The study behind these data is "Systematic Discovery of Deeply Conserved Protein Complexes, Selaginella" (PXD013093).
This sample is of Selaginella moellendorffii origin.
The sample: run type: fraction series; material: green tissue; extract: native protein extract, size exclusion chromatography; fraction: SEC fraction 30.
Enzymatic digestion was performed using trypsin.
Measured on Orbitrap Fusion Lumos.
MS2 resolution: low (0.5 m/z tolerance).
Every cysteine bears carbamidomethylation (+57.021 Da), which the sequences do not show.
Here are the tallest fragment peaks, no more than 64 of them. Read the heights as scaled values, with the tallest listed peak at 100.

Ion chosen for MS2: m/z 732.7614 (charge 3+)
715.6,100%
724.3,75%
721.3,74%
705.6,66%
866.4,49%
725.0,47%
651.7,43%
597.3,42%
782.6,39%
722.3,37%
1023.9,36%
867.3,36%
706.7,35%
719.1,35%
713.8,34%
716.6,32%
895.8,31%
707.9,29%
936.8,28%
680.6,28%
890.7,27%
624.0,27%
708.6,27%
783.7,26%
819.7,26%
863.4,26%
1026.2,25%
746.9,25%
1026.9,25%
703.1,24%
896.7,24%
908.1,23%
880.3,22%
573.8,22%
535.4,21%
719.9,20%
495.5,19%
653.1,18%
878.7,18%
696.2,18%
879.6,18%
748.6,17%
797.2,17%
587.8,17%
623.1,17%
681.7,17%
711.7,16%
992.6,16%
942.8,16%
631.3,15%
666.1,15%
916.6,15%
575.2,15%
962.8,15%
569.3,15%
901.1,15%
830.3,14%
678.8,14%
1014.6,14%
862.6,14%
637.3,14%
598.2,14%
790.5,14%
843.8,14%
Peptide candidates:
1. AGRPIPIPNSGLQITQLGHVK (secure)
Intensity explained: 18% | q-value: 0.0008 | Observed mass: 2195.262 Da
Annotated peaks: 782.6 (y7) | 895.8 (y8) | 1023.9 (y9) | 569.3 (y10^2+) | 495.5 (b5) | 705.6 (b7) | 916.6 (b9) | 587.8 (b12^2+) | 651.7 (b13^2+) | 706.7 (b7 isotope)